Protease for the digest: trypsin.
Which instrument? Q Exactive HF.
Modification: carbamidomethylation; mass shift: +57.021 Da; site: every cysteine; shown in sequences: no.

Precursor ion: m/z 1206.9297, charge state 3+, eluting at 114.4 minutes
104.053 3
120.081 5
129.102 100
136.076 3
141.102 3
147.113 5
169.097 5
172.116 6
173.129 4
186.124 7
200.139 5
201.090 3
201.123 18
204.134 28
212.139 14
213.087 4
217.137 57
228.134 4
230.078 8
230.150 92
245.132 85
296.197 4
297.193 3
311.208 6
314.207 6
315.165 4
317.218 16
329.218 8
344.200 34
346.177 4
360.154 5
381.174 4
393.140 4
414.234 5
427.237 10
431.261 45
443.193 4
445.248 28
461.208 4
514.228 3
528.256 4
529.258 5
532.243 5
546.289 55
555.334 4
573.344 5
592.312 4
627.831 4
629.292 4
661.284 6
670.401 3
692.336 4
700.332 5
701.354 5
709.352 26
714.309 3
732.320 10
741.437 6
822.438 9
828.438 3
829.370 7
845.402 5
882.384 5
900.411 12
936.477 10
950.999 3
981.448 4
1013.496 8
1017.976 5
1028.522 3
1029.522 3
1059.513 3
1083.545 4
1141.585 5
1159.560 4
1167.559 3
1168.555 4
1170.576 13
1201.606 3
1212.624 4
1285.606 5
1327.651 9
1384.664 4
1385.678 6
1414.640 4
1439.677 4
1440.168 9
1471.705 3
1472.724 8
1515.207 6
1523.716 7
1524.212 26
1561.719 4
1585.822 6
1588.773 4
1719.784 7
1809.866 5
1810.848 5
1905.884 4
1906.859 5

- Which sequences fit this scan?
  MLVTKPAPDFTAEAIKADGTFEDSFNLYN[Deamidated]NIGK
Match probability: 95%
Other possibilities: MLVTKPAPDFTAEAIKADGTFEDSFNLYNN[Deamidated]IGK, 5%
The fragments leave the site open.

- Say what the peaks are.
  y1-H2O: 129.102
int TK: 230.150
b2: 245.132
a2: 217.137
y5: 546.289
y4: 431.261
b3: 344.200
b4: 445.248
y2: 204.134
y6: 709.352
y28++ M+1: 1524.212
int VT: 201.123
y3: 317.218
int TK-H2O: 212.139
y10: 1170.576
b4-H2O: 427.237
y8: 936.477
y7: 822.438
y26++ M+1: 1440.168
int VTK: 329.218
int N[Deamidated]N: 230.078
y28++: 1523.716
y15: 1719.784
y2-H2O: 186.124
int VTK-H2O: 311.208
b15: 1585.822
int LVT: 314.207
int PDFTAE: 661.284
b7: 741.437
y28-NH3++: 1515.207
int PDF: 360.154
y5-NH3: 529.258
int PA: 169.097
y1: 147.113
imm F: 120.081
y11: 1285.606
y4-NH3: 414.234
b5: 573.344
b13++: 701.354
int KA: 200.139
int PDFTA: 532.243
int PAPDFT: 629.292
int NL: 228.134
b5-H2O: 555.334
b11-H2O++: 592.312
y12: 1414.640
int YN[Deamidated]N: 393.140
b12-H2O++: 627.831
y26++: 1439.677
int PAPD: 381.174
int PD: 213.087
int VT-CO: 173.129
int KAD: 315.165
y9: 1083.545
int LVT-H2O: 296.197
y13: 1561.719
b20++: 1029.522
imm M: 104.053
int PA-CO: 141.102
b6: 670.401
int KPA: 297.193
imm Y: 136.076

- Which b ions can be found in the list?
  b2, b3, b4, b5, b6, b7, b13, b15 and b20.